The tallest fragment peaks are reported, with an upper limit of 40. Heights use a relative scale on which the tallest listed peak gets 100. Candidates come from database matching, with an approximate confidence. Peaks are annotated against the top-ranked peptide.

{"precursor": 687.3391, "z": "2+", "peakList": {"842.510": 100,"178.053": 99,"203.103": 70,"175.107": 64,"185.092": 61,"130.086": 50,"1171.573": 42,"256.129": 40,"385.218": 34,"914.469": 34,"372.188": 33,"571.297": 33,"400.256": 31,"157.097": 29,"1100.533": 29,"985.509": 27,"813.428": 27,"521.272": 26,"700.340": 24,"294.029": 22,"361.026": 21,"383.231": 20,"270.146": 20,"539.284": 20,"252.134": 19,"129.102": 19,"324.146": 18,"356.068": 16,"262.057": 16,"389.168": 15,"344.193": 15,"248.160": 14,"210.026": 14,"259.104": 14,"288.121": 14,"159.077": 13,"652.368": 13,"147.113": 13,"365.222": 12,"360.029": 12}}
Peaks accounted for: [(147.113, "y1 +K"), (248.160, "y2 +T"), (385.218, "y3 +H"), (571.297, "y4 +W"), (700.340, "y5 +E"), (813.428, "y6 +L"), (914.469, "y7 +T"), (985.509, "y8 +A"), (1100.533, "y9 +D"), (1171.573, "y10 +A"), (203.103, "b2 +TT"), (389.168, "b4 +AD"), (129.102, "y1-H2O"), (130.086, "y1-NH3"), (185.092, "b2-H2O"), (256.129, "b3-H2O"), (175.107, "a2"), (288.121, "internal TAD"), (324.146, "internal WH")]
Top hit: TTADATLEWHTK (confidence 99%)
Modifications: none
Error: +1.0 ppm
Matched intensity: 53%
Neutral mass: 1372.664 Da

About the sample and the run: Proteins were cut into peptides with trypsin. The instrument used was Orbitrap Fusion. Where isotope peaks gave a fragment's charge, it was converted to its singly charged m/z.